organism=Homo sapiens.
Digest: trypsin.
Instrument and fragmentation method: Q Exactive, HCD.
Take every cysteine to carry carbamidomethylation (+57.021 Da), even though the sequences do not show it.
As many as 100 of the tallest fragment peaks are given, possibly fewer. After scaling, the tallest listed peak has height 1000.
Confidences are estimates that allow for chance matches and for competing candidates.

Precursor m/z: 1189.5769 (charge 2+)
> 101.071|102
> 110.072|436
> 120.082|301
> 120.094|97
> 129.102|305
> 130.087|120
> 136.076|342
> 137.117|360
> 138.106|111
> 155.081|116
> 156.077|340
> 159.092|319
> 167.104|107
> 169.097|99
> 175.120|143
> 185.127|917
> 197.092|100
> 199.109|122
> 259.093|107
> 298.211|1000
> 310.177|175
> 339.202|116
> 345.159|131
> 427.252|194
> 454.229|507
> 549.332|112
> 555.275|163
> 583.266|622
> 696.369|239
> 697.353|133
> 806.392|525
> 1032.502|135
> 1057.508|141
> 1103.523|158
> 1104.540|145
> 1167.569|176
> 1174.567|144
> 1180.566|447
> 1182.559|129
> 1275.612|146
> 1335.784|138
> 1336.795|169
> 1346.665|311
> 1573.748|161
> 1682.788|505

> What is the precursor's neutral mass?
Using (m/z − 1.00728) × 2, the mass is 2377.139 Da.

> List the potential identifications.
1. ATR[+10.0083]DELPYTFAAPESYEELR[+10.0083] (confidence 99%)

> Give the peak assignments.
120.08 imm(F), 136.08 imm(Y), 155.08 b2-H2O+, 169.10 AP internal, 185.13 y1+, 259.09 EE internal, 298.21 y2+, 339.20 b3+, 427.25 y3+, 454.23 b4+, 555.28 a5+, 583.27 b5+, 696.37 b6+, 806.39 y6+, 1032.50 y8+, 1057.51 b9+, 1103.52 y9+, 1174.57 y10+, 1180.57 precursor-H2O++, 1275.61 b11+, 1346.67 b12+, 1682.79 y14+